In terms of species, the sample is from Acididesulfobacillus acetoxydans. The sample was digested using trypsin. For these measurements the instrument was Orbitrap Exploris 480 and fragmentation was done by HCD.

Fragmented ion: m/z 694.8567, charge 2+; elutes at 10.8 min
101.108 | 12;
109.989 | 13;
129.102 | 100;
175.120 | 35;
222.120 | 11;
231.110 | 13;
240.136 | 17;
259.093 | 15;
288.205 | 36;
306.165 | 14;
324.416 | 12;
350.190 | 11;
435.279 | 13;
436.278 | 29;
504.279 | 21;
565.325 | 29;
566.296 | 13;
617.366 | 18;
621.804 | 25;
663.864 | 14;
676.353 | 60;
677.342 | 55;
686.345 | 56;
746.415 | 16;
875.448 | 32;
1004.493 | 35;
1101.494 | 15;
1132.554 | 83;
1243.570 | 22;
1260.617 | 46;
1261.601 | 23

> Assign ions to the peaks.
mz,ion
101.108,a1
175.120,y1
240.136,b2-NH3
259.093,internal-EE
288.205,y2
504.279,y4
617.366,y5
621.804,y10-H2O++
686.345,parent-NH3++
746.415,y6
875.448,y7
1004.493,y8
1132.554,y9
1243.570,y10-NH3
1260.617,y10

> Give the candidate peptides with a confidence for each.
  KQQEEEISEIR (confidence 0.99)

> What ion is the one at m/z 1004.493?
The identity of the m/z 1004.493 peak is y8: the last 8 residues (EEEISEIR), charge 1+.

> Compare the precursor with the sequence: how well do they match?
The theoretical value, m/z 694.8544, yields a relative error of +3.3 ppm.

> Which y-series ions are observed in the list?
y1, y2, y4, y5, y6, y7, y8, y9 and y10.